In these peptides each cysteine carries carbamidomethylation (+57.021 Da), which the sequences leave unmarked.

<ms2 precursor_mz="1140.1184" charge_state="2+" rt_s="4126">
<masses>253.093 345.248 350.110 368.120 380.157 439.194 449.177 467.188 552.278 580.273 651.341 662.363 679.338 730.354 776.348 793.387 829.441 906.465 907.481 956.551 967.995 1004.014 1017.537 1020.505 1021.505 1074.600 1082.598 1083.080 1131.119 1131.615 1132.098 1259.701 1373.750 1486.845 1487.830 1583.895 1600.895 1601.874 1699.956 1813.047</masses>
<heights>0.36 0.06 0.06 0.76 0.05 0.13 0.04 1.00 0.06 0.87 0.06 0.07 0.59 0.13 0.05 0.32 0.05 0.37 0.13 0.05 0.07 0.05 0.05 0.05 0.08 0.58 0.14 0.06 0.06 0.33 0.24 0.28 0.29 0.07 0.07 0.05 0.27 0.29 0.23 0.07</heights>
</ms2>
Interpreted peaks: y3 = 345.248, y6 = 662.363, y10 = 1074.600, y12 = 1259.701, y13 = 1373.750, y14 = 1486.845, y15 = 1600.895, y16 = 1699.956, y17 = 1813.047, y18²⁺ = 956.551, y20²⁺ = 1082.598, b2 = 253.093, b3 = 368.120, b4 = 467.188, b5 = 580.273, b6 = 679.338, b7 = 793.387, b8 = 906.465, b9 = 1020.505, b18²⁺ = 967.995, b19²⁺ = 1017.537, b3-H2O = 350.110, b4-H2O = 449.177, b7-NH3 = 776.348, a4 = 439.194, a5 = 552.278, a6 = 651.341, p-H2O²⁺ = 1131.119, p-NH3²⁺ = 1131.615
Sequences that fit:
* DHDVIVNINGKPITTTTDVVK (almost certain, 99%)
Chemical formula: C99H167N27O34
Theoretical neutral mass: 2278.2169 Da
Precursor error: +2.4 ppm
Explained intensity: 86%
Bond coverage: 13 of 20
Protein: Serine protease HTRA4 (HTRA4, P83105)
Position in protein: 428-448
Protein's organism: Homo sapiens

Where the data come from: The sample under study is from Homo sapiens. Enzymatic digestion was performed using trypsin. Fragmentation was done with HCD.